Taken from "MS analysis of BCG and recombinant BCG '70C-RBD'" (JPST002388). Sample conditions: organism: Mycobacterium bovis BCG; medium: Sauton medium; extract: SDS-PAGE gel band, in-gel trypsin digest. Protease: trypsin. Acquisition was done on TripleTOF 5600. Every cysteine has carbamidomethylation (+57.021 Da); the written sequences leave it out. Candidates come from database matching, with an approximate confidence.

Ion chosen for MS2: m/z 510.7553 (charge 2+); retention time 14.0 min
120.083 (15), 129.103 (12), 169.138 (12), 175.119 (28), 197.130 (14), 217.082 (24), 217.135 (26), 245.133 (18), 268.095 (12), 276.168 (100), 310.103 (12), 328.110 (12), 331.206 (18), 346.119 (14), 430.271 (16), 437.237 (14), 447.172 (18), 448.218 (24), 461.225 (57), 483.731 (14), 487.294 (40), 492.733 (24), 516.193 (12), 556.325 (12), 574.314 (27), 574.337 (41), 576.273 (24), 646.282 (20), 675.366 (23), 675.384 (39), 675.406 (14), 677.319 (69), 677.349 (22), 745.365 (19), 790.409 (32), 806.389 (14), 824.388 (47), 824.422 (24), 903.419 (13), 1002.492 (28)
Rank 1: VPFTQGDTR - 0.90
Mods: none
Chemical formula: C44H69N13O15
Intensity explained: 52%
Backbone bonds with an ion: 7 of 8
Observed mass: 1019.496 Da
Order not fixed by the main ion series: G6-D7
Marked peaks: 120.083 Imm-F; 169.138 a2; 175.119 y1; 197.130 b2; 217.082 int. DT; 217.135 int. PF-28; 245.133 int. PF; 276.168 y2; 448.218 y4; 461.225 y8^2; 576.273 y5; 646.282 int. PFTQGD; 677.319 y6; 745.365 b7; 806.389 y7-18; 824.388 y7; 903.419 y8-18